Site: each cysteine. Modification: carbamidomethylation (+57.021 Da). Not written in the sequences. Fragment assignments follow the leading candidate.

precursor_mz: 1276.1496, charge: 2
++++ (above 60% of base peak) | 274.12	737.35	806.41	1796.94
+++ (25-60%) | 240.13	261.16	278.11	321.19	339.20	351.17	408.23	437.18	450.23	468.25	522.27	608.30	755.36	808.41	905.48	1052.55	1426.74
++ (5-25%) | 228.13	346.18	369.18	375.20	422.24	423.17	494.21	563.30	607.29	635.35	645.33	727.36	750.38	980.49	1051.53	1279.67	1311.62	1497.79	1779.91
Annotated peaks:
228.13 internal NL
240.13 b2
261.16 y2
321.19 b3-H2O
339.20 b3
375.20 internal FNL
408.23 y3
450.23 b4-H2O
468.25 b4
522.27 y4
608.30 b6-H2O
635.35 y5
727.36 a7
737.35 b7-H2O
750.38 b14++
755.36 b7
806.41 y7
905.48 y8
1052.55 y9
1279.67 y11
1426.74 y12
1497.79 y13
1779.91 y16-NH3
1796.94 y16
Leading candidate: [Gln->pyro-Glu]-QKVEGTEPTTAFNLFVGNLNFNK 99%
Formula: C116H175N29O36
Precursor mass error: +3.6 ppm
Explained intensity: 68%
Cleavages seen: 14 of 22
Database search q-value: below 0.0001
Measured neutral mass: 2550.285 Da
Order not shown by the fragments: Q1-K2, G5-E7, P8-T10, N13-L14, G17-N18, N22-K23

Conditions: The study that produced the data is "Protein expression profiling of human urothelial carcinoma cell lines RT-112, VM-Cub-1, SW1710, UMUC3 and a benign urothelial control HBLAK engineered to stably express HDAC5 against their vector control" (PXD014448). The sample analysed here came from Homo sapiens. The study examines how stable lentiviral overexpression of HDAC5 changes the proteome of four urothelial carcinoma cell lines (RT112, VM-Cub-1, SW1710, UM-UC-3), each compared with its vector-only control. A benign immortalized urothelial cell line (HBLAK) with vector only was included as a non-cancerous reference. Recorded for this sample: strain: UM-UC-3; material: cultured cells; genotype: empty vector control; health: urothelial carcinoma; medium: DMEM GlutaMAX with 10% fetal calf serum. Proteins were cut into peptides with trypsin. The mass spectrometer used was Q Exactive, with HCD as the fragmentation method.